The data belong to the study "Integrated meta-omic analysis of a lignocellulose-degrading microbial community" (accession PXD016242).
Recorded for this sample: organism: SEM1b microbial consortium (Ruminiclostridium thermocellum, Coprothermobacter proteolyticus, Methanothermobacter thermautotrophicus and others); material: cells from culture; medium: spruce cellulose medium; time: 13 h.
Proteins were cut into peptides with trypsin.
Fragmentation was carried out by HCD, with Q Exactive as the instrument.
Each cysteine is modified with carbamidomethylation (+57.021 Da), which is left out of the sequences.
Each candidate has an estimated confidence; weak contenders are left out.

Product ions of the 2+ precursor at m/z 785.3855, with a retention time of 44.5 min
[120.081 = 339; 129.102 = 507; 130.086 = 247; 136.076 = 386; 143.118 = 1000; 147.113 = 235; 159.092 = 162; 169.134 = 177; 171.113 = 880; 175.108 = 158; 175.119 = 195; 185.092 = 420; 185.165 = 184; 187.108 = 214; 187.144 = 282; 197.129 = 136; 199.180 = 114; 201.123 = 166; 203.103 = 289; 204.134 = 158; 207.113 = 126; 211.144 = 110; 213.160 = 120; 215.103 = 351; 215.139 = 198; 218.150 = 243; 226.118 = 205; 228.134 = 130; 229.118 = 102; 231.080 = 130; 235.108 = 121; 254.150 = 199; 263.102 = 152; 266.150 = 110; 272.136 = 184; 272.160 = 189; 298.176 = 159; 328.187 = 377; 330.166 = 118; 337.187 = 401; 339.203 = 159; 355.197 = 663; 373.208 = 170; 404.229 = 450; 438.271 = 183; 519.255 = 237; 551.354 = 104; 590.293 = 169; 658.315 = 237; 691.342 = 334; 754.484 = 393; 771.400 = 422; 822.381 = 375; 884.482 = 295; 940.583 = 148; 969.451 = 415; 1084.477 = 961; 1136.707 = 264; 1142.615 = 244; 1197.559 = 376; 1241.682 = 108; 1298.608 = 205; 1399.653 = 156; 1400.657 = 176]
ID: AVTTIDFMTADWAK (99%)
Modified residues: none
Theoretical neutral mass: 1568.7545 Da
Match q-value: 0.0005
Protein match: GMP synthase [glutamine-hydrolyzing] (guaA, A3DCD4)
Position in protein: 460-473
Taxon: Acetivibrio thermocellus
Order not fixed by the main ion series: A1-V2
Labelled peaks: 147.11 y1+, 218.15 y2+, 404.23 y3+, 519.26 y4+, 590.29 y5+, 691.34 y6+, 822.38 y7+, 969.45 y8+, 1084.48 y9+, 1197.56 y10+, 1298.61 y11+, 1399.65 y12+, 171.11 b2+, 272.16 b3+, 373.21 b4+, 129.10 y1-H2O+, 130.09 y1-NH3+, 201.12 y2-NH3+, 254.15 b3-H2O+, 355.20 b4-H2O+, 143.12 a2+, 175.11 internal-TT-CO, 185.09 internal-TT-H2O, 187.14 internal-TI-CO, 197.13 internal-TI-H2O, 203.10 internal-TT, 215.14 internal-TI, 229.12 internal-ID, 235.11 internal-DF-CO, 263.10 internal-DF, 330.17 internal-TID, 120.08 immonium F, 159.09 immonium W, 1400.66 y12+ M+1